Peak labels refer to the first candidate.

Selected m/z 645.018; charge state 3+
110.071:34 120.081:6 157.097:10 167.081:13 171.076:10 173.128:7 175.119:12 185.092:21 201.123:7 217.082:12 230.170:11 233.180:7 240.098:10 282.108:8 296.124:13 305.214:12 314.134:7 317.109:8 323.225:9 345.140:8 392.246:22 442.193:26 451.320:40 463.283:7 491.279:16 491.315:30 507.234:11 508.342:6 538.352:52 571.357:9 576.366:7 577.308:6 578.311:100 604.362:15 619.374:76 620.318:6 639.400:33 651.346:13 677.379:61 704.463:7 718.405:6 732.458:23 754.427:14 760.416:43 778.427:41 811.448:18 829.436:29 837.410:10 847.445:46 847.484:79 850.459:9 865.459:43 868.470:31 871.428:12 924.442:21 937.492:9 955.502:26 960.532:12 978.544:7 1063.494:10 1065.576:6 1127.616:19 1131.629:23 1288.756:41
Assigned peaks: 451.320 -> y_1; 538.352 -> y_2; 639.400 -> y_3; 754.427 -> y_4; 811.448 -> y_5; 868.470 -> y_6; 955.502 -> y_7; 392.246 -> b_1; 463.283 -> b_2; 578.311 -> b_3; 677.379 -> b_4; 778.427 -> b_5; 865.459 -> b_6; 978.544 -> b_7; 1065.576 -> b_8; 850.459 -> y_6-H2O; 937.492 -> y_7-H2O; 620.318 -> y_10-NH3++; 760.416 -> b_5-H2O; 847.445 -> b_6-H2O; 960.532 -> b_7-H2O; 173.128 -> int(VT-CO); 201.123 -> int(VT); 217.082 -> int(DT); 317.109 -> int(SGGD); 305.214 -> tag ion
ID: (tmtpro)-SADVTSLSGGDTSK(tmtpro) 99%
Calculated mass: 1932.0297 Da
Share of listed intensity explained: 50%
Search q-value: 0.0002
Precursor neutral mass: 1932.032 Da

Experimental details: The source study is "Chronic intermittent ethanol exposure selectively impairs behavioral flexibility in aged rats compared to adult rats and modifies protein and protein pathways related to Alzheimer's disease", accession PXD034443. Sample organism: Rattus norvegicus. Sample conditions: material: hippocampus; time: aged (70 weeks old at start); tmt mix: ethanol gavage and water gavage rats; fraction: 22. Digestion of the proteins employed trypsin. Run on Q Exactive HF.